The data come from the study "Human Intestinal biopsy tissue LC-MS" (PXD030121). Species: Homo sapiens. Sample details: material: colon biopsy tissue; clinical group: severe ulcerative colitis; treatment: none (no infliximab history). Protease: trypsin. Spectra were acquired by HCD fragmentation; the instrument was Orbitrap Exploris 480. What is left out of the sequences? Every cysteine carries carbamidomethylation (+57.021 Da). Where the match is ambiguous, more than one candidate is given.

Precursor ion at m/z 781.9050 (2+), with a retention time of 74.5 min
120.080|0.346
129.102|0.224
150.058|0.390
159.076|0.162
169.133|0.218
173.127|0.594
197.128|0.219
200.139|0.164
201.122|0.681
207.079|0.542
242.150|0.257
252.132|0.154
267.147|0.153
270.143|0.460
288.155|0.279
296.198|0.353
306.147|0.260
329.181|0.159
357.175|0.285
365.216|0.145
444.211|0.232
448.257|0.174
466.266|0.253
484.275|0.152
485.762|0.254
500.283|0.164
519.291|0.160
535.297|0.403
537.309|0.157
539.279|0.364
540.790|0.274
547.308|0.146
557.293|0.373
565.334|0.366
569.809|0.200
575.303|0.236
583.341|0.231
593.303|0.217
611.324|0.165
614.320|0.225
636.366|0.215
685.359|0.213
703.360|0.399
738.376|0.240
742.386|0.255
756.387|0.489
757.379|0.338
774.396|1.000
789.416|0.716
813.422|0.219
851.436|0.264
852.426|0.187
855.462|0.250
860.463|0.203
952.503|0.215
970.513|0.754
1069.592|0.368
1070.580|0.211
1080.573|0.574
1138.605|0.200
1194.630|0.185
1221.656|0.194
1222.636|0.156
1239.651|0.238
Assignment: SLSSSLQAPVVSTVGM (0.99)
Mods: none
Precursor error: -4.3 ppm
Matched intensity: 57%
Cleavages seen: 10 of 15
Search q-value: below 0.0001
From protein: Keratin, type I cytoskeletal 20 (KRT20, P35900)
Position in protein: 11-26
Measured neutral mass: 1561.795 Da
Ions assigned:
120.080|0.346 ?
129.102|0.224 ?
150.058|0.390 y1
159.076|0.162 ?
169.133|0.218 int. PV-CO
173.127|0.594 a2
197.128|0.219 int. PV
200.139|0.164 ?
201.122|0.681 b2
207.079|0.542 y2
242.150|0.257 int. LQ
252.132|0.154 ?
267.147|0.153 ?
270.143|0.460 b3-H2O
288.155|0.279 b3
296.198|0.353 int. PVV
306.147|0.260 y3
329.181|0.159 int. SLQ
357.175|0.285 b4-H2O
365.216|0.145 ?
444.211|0.232 b5-H2O
448.257|0.174 ?
466.266|0.253 ?
484.275|0.152 int. PVVST
485.762|0.254 ?
500.283|0.164 ?
519.291|0.160 ?
535.297|0.403 ?
537.309|0.157 ?
539.279|0.364 ?
540.790|0.274 ?
547.308|0.146 a6
557.293|0.373 b6-H2O
565.334|0.366 ?
569.809|0.200 ?
575.303|0.236 b6
583.341|0.231 int. PVVSTV
593.303|0.217 ?
611.324|0.165 ?
614.320|0.225 ?
636.366|0.215 ?
685.359|0.213 ?
703.360|0.399 b7
738.376|0.240 ?
742.386|0.255 ?
756.387|0.489 b8-H2O
757.379|0.338 b8-NH3
774.396|1.000 b8
789.416|0.716 y8
813.422|0.219 ?
851.436|0.264 ?
852.426|0.187 ?
855.462|0.250 ?
860.463|0.203 ?
952.503|0.215 b10-H2O
970.513|0.754 b10
1069.592|0.368 b11
1070.580|0.211 ?
1080.573|0.574 ?
1138.605|0.200 b12-H2O
1194.630|0.185 ?
1221.656|0.194 ?
1222.636|0.156 ?
1239.651|0.238 b13-H2O